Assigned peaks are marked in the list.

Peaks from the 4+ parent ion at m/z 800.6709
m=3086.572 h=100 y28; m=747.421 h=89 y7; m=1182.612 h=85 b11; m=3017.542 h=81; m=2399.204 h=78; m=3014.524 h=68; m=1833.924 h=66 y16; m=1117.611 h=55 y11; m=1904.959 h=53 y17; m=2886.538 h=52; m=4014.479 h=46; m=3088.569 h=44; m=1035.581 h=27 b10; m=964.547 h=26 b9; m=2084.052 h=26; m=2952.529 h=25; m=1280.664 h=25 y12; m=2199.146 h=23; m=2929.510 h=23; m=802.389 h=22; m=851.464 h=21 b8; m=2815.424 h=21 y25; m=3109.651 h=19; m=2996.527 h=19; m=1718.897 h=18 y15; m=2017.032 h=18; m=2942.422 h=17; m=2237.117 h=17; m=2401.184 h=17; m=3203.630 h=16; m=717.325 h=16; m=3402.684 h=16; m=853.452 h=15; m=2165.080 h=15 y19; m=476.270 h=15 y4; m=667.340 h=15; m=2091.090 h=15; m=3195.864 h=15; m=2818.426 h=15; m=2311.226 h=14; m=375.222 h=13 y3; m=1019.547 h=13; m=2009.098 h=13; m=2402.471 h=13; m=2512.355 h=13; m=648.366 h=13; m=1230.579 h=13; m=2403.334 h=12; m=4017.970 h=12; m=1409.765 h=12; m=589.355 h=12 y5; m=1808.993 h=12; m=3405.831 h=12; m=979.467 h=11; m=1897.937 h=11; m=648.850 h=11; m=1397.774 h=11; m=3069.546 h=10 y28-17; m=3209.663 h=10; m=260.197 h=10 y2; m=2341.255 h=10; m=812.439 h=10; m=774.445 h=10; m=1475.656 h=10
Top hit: IASITDHLIAM[Oxidation]LADYFKYPSSVSAITDIK
Estimated probability: 99%
Theoretical neutral mass: 3198.6523 Da | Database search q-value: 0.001 | Protein match: Armadillo repeat-containing protein 8 (Armc8, Q9DBR3) | Location: 317-345 | Precursor neutral mass: 3198.654 Da | Order taken from the database: A2-I4, T5-L8, Y15-K17, P19-V22, S23-A24, I28-K29

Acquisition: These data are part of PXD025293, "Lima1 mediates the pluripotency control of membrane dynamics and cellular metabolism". Organism of origin: Mus musculus. The sample was digested using trypsin. The mass spectrometer was timsTOF Pro. Note that fragments of known charge are reported as if singly charged.